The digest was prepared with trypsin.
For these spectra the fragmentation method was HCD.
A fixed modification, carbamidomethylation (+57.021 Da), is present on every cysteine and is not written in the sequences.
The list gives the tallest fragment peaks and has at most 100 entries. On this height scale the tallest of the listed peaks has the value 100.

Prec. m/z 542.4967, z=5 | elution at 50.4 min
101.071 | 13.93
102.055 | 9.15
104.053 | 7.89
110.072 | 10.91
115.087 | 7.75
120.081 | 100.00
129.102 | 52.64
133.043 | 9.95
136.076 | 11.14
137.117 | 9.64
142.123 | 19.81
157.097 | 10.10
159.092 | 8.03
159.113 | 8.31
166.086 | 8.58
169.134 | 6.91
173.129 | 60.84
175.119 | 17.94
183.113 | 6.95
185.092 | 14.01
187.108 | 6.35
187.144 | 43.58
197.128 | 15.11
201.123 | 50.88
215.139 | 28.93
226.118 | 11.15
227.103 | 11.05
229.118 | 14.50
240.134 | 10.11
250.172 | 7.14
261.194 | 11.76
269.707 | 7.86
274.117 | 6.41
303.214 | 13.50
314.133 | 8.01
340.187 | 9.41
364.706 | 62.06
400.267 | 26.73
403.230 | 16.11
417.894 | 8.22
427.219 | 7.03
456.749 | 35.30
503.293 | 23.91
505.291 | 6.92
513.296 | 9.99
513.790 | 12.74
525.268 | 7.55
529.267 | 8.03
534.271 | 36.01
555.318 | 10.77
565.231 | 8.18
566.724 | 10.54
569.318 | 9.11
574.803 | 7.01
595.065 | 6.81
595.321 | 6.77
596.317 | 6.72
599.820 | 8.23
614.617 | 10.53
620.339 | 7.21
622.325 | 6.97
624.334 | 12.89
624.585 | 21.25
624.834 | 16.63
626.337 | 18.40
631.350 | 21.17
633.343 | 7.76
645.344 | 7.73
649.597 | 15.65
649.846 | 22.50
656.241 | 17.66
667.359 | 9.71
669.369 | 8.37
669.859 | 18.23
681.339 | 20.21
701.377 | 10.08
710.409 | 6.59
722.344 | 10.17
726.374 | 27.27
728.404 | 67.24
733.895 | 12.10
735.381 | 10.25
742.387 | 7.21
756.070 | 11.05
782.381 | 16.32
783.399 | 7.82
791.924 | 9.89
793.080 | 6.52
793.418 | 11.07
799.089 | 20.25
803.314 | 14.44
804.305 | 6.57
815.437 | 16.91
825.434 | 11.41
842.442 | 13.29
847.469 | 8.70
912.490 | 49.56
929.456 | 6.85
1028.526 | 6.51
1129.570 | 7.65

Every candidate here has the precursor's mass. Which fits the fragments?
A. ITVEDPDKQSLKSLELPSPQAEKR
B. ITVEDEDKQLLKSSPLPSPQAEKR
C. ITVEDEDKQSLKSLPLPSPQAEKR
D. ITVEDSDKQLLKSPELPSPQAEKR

Which one? D, ITVEDSDKQLLKSPELPSPQAEKR.

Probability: 99%
Annotation: 101.071 is Q immonium, 102.055 is E immonium, 175.119 is y1+, 187.144 is a2+, 197.128 is b2-H2O+, 215.139 is b2+, 303.214 is y2+, 314.133 is internal-SPE, 340.187 is internal-PEL, 364.706 is y6++, 417.894 is y11+++, 427.219 is internal-SPEL, 456.749 is y8++, 503.293 is y4+, 513.296 is y9++, 626.337 is y11++, 631.350 is y5+, 669.859 is y12++, 728.404 is y6+, 733.895 is y13++, 756.070 is y20+++, 799.089 is y21+++, 815.437 is y7+, 842.442 is b15++, 912.490 is y8+, 1129.570 is b10+